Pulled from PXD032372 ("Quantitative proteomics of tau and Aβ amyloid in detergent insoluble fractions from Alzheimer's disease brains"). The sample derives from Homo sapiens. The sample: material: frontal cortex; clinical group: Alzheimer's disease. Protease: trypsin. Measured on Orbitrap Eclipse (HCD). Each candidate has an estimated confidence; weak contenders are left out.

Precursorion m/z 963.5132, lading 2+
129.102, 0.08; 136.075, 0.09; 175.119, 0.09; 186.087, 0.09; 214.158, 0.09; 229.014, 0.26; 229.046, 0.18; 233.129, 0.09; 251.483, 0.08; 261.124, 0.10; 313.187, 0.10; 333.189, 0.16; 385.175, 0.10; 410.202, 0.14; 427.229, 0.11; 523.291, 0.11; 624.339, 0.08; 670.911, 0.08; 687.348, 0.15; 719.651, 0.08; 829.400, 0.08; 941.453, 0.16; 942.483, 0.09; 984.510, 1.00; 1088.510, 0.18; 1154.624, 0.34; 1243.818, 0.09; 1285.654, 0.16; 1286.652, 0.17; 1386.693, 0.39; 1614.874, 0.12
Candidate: QLANITMGLPLSPAADSAR
Match confidence: 0.99
Alternatives: none in contention
Error: +4.0 ppm
Intensity explained: 63%
Source protein: WD repeat-containing protein 7 (WDR7, Q9Y4E6)
Protein positions: 1235-1253
Species: Homo sapiens
Precursor neutral mass: 1925.012 Da
Order not shown by the fragments: Q1-A3, G8-L9, P10-S12, P13-D16, S17-A18
Ions assigned: 175.119 = y1 | 186.087 = int AN | 214.158 = a2 | 313.187 = b3 | 333.189 = y3 | 410.202 = b4-NH3 | 427.229 = b4 | 523.291 = b5-NH3 | 624.339 = b6-NH3 | 687.348 = y7 | 984.510 = y10 | 1154.624 = y12 | 1285.654 = y13 | 1286.652 = y13 iso1 | 1386.693 = y14